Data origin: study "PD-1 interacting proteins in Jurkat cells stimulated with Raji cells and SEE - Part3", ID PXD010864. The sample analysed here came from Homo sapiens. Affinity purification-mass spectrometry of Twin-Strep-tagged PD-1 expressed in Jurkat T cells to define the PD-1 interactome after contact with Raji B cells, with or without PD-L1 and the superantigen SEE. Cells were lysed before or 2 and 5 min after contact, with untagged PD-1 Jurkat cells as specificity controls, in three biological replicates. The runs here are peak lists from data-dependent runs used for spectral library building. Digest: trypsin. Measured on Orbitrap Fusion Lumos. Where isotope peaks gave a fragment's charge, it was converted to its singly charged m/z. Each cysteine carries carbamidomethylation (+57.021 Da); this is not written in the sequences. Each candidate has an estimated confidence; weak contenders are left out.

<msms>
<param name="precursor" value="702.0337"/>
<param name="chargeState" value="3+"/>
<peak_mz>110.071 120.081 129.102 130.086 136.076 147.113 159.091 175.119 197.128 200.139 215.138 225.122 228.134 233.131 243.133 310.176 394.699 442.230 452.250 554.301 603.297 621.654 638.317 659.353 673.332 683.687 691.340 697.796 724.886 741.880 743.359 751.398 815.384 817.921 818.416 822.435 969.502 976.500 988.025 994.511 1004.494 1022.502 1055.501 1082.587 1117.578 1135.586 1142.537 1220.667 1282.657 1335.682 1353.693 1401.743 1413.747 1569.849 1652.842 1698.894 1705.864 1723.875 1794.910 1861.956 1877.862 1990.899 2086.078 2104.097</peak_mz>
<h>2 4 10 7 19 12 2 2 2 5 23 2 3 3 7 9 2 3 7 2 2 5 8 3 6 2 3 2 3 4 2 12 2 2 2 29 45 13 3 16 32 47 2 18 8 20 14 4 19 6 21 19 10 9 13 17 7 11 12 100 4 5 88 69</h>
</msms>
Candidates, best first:
  ELYERPPHLFAIADAAYK - 0.99
Chemical formula: C99H146N24O27; Monoisotopic mass: 2103.0789 Da; Neutral mass: 2103.079 Da
Peak labels: y16+ (1861.956), precursor+ (2104.097), b8+ (1022.502), y9+ (969.502), b8-H2O+ (1004.494), y8+ (822.435), a2+ (215.138), b11+ (1353.693), b9+ (1135.586), immonium Y (136.076), b10+ (1282.657), y10+ (1082.587), y15+ (1698.894), a8+ (994.511), b14+ (1652.842), b16+ (1794.910), y1+ (147.113), y7+ (751.398), b15+ (1723.875), y1-H2O+ (129.102), y13+ (1413.747), y14+ (1569.849), y2+ (310.176), y6+ (638.317), b9-H2O+ (1117.578), y1-NH3+ (130.086), y4+ (452.250), b15-H2O+ (1705.864), b2+ (243.133), b5-H2O+ (673.332), b11-H2O+ (1335.682), immonium F (120.081), b5+ (691.340), b12-H2O++ (724.886), y17++ (988.025), b14-NH3++ (818.416), b2-H2O+ (225.122), b14-H2O++ (817.921), immonium H (110.071), b6++ (394.699)